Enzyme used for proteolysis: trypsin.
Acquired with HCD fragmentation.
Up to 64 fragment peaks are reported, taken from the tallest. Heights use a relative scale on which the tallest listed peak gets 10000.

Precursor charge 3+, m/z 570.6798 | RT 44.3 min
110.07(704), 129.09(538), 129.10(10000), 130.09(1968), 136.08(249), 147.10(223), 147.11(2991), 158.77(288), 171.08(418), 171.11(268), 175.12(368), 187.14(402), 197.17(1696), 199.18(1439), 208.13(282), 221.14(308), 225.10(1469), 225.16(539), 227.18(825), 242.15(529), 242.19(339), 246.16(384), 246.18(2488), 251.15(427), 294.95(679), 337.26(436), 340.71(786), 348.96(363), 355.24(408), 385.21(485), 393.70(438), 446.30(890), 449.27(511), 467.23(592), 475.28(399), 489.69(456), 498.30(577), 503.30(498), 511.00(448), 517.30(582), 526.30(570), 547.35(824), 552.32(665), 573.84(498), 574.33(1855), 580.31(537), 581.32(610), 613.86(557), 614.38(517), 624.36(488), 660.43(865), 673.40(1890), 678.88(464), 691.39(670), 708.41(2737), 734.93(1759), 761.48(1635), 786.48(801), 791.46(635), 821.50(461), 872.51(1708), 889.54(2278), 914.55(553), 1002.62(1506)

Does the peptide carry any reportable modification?
Modifications to report: none.

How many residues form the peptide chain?
The peptide has 15 residues.

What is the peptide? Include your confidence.
1) KLLESHIQTITSIVK (99%)

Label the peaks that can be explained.
147.11 [y1], 246.18 [y2], 446.30 [y4], 547.35 [y5], 660.43 [y6], 761.48 [y7], 889.54 [y8], 1002.62 [y9], 613.86 [y11 2+], 734.93 [y13 2+], 242.19 [b2], 708.41 [b6], 821.50 [b7], 475.28 [b8 2+], 129.10 [y1-H2O], 130.09 [y1-NH3], 872.51 [y8-NH3], 225.16 [b2-NH3], 337.26 [b3-H2O], 691.39 [b6-NH3], 517.30 [b9-NH3 2+], 624.36 [b11-NH3 2+], 199.18 [int LL-CO], 225.10 [int SH], 227.18 [int LL], 242.15 [int IQ], 251.15 [int HI], 467.23 [int LESH], 110.07 [immonium H]